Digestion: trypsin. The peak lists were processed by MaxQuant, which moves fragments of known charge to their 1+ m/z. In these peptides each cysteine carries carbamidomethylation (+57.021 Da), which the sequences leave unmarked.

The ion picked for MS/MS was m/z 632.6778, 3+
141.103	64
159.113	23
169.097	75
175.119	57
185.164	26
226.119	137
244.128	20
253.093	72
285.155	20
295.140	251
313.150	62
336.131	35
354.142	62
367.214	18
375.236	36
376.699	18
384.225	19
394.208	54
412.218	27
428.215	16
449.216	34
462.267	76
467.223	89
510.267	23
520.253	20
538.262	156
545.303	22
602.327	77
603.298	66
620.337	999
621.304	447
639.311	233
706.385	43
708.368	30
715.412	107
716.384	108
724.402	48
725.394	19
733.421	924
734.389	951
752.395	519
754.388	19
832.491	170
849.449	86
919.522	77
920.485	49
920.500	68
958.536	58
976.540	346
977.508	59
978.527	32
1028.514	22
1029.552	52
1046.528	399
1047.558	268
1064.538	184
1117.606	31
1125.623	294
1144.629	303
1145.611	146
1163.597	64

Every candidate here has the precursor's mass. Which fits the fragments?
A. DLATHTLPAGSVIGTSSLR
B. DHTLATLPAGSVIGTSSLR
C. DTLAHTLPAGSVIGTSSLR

B, DHTLATLPAGSVIGTSSLR. Series b and y, matched ions: 20 for A, 23 for B and 20 for C.

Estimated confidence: high
Peak assignments:
141.103  internal PA-CO
169.097  internal PA
175.119  y1
226.119  internal PAG
244.128  internal GSV
253.093  b2
313.150  internal PAGS
336.131  b3-H2O
354.142  b3
367.214  y7 2+
375.236  y3
376.699  b7 2+
412.218  internal PAGSV
449.216  b4-H2O
462.267  y4
467.223  b4
510.267  a5
520.253  b5-H2O
538.262  b5
545.303  y5-H2O
602.327  y6-H2O
620.337  y6
621.304  b6-H2O
639.311  b6
715.412  y15 2+
724.402  a7
733.421  y7
734.389  b7-H2O
752.395  b7
832.491  y8
849.449  b8
919.522  y9
920.485  b9
958.536  y10-H2O
976.540  y10
977.508  b10
1046.528  b11-H2O
1064.538  b11
1144.629  y12
1163.597  b12